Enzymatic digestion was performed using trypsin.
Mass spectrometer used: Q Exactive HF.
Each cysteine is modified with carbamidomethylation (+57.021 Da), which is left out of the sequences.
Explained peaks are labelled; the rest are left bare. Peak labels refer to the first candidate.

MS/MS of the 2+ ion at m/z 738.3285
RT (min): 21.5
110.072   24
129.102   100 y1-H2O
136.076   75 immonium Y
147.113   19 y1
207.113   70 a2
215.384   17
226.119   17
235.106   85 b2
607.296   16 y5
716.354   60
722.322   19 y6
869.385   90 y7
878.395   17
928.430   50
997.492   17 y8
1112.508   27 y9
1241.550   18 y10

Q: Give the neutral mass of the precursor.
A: Multiplying (m/z − 1.00728) by 2 gives a neutral mass of 1474.642 Da.

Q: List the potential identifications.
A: YAEDKFN(+0.98)ETTEK - high

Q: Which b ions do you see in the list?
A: b2.

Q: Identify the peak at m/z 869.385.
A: m/z 869.385 is y7: the last 7 residues (FNETTEK), charge 1+.

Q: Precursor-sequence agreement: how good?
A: From the calculated m/z, 738.3305, an error of -2.7 ppm follows.

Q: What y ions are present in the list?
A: y1, y5, y6, y7, y8, y9 and y10.